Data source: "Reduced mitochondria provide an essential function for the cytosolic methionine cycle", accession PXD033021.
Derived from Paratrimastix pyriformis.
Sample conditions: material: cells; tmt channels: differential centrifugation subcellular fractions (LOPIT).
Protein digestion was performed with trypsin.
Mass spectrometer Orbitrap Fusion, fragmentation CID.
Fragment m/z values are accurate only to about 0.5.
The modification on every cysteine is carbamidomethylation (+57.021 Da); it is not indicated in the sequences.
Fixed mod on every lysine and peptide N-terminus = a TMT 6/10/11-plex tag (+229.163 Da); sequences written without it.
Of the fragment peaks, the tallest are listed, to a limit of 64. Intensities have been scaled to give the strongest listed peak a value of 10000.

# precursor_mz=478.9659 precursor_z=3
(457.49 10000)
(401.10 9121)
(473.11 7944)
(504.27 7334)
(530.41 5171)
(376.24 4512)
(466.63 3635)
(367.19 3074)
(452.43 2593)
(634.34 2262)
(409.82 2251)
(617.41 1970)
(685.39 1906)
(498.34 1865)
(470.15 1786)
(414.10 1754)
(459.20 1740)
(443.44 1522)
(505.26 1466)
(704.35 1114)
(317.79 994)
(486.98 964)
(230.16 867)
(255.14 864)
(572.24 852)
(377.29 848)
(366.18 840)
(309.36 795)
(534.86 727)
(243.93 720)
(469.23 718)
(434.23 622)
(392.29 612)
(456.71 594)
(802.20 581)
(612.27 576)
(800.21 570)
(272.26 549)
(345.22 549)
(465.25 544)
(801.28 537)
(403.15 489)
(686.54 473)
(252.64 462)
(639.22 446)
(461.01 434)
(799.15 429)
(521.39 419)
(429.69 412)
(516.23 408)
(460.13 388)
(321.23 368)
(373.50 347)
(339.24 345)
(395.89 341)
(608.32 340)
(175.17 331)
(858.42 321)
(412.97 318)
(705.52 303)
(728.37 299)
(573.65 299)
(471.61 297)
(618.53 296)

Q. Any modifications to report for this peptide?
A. Negative.

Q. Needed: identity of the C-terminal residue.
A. Lysine (K)

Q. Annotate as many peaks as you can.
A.
457.49 → b7-H2O 2+
401.10 → y5 2+
473.11 → precursor-H2O 3+
504.27 → y2
530.41 → b8 2+
376.24 → y1
466.63 → b7 2+
367.19 → b1
634.34 → b4
409.82 → b6 2+
617.41 → y3
505.26 → y2 iso1
704.35 → y4
317.79 → b4 2+
377.29 → y1 iso1
366.18 → b5 2+
534.86 → y8 2+
252.64 → y2 2+
429.69 → y6 2+
339.24 → a1
858.42 → y6
705.52 → y4 iso1
618.53 → y3 iso1

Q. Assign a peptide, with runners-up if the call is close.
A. HLPGPSLQK (0.99)

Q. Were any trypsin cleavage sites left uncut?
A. None.

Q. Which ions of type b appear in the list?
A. b1, b4, b5, b6, b7 and b8.

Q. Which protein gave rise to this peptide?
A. Protein kinase domain-containing protein (PAPYR_9050, A0ABQ8UAX5), residues 90 to 98.